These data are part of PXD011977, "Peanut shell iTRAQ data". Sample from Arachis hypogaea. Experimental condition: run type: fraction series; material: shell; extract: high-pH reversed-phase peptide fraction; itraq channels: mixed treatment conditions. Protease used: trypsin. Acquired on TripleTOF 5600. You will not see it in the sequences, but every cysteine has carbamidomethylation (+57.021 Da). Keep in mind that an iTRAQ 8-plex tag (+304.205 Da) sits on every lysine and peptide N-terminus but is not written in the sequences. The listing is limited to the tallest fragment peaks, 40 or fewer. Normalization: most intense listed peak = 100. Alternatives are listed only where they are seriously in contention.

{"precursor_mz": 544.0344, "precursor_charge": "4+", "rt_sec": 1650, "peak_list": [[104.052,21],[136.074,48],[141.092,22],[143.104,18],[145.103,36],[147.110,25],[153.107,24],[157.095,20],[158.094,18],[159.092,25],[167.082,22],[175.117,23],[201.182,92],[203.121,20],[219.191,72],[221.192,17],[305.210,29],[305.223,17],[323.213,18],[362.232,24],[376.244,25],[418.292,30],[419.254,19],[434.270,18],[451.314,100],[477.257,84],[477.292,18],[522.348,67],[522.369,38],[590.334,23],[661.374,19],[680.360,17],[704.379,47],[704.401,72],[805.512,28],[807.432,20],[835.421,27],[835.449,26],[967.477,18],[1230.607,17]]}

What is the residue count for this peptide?
Number of residues: 15.

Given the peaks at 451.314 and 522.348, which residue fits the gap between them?
gap=71.034; residue=alanine (A); residue mass=71.037

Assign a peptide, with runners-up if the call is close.
GDINMMMVGDPSVAK, 0.99

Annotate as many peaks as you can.
m/z 104.05: Imm-M
m/z 305.21: cleaved tag
m/z 362.23: b1
m/z 451.31: y1
m/z 477.26: b2
m/z 522.35: y2
m/z 590.33: b3
m/z 704.38: b4
m/z 805.51: y5
m/z 807.43: a5
m/z 835.42: b5

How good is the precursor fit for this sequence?
From the calculated m/z, 544.0373, an error of -5.4 ppm follows.